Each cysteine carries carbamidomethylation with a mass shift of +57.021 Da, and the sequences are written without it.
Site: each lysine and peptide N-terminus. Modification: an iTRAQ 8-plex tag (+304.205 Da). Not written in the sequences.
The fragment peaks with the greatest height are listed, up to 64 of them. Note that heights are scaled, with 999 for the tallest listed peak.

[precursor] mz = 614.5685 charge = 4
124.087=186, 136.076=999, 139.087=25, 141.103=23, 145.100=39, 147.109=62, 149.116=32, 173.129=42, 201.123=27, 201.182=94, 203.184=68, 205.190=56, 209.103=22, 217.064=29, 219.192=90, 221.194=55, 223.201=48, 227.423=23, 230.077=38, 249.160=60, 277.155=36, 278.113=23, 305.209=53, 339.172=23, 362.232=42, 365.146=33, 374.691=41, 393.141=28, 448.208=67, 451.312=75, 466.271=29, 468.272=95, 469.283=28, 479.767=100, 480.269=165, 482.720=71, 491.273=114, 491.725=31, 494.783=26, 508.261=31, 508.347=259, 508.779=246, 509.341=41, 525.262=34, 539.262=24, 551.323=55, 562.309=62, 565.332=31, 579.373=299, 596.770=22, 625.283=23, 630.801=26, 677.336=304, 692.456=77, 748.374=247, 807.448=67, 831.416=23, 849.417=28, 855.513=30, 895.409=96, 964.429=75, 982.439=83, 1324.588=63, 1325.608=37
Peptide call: GEADAM(ox)SLDGGYLYIAGK - very strong
Mass error: -4.6 ppm
Explained intensity: 53%
Bonds covered: 12 of 17
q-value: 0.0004
Order not shown by the fragments: L8-G11, Y12-L13, A16-G17
Fragment ions:
  136.076 imm(Y)
  677.336 b4
  579.373 y3
  748.374 b5
  491.273 b2
  895.409 b6
  982.439 b7
  692.456 y4
  451.312 y1
  964.429 b7-H2O
  1324.588 b11
  562.309 b3
  249.160 int. YL-CO
  305.209 cleaved tag
  362.232 b1
  173.129 int. SL-CO
  230.077 int. DGG
  277.155 int. YL
  855.513 y5
  201.123 int. SL
  278.113 int. GGY

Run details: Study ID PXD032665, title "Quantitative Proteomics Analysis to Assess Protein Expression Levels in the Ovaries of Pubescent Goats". The sample comes from Capra hircus. Experimental condition: strain: Anhui white goat; material: ovary; itraq mix: prepubertal and pubertal ovaries. Proteolysis was carried out with trypsin. Spectra from Q Exactive HF.